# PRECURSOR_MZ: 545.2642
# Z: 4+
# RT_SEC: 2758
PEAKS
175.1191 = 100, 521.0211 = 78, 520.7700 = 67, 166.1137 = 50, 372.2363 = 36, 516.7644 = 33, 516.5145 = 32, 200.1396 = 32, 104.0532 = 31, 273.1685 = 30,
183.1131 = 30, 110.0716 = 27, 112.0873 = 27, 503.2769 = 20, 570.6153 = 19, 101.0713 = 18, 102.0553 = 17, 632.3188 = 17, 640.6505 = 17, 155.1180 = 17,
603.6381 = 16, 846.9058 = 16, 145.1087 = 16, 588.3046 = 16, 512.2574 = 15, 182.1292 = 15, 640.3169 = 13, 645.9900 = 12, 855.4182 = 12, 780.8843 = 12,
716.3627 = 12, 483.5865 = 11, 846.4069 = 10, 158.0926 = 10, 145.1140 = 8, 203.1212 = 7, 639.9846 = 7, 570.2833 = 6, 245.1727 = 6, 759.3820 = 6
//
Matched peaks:
immonium Q: 101.0713
immonium E: 102.0553
immonium M: 104.0532
immonium H: 110.0716
immonium R-NH3: 112.0873
tag ion: 145.1087
y1-NH3+: 158.0926
y2++: 166.1137
y1+: 175.1191
a1+: 245.1727
b1+: 273.1685
b2+: 372.2363
b3+: 503.2769
prec-H3PO4++++: 520.7700
prec-H3PO4++++ isotope: 521.0211
b4+: 632.3188
Top candidate: (itraq4)-QVMEQQHRQES(ph)LERR (confidence 90%)
Modifications: an iTRAQ 4-plex tag on the N-terminus and phosphorylation on S11 | Theoretical neutral mass: 2177.0283 Da | From protein: Ena/VASP-like protein (Evl, P70429) | Protein positions: 140-154 | Order not shown by the fragments: Q5-E13

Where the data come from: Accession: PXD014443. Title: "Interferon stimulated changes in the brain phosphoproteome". Sampled organism(s): Mus musculus. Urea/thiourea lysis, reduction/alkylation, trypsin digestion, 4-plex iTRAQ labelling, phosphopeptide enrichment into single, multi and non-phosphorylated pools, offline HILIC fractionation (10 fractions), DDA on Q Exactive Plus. Sample details: material: primary astrocytes; extract: singly phosphorylated peptides; fraction: 2. The peptides result from digestion with trypsin.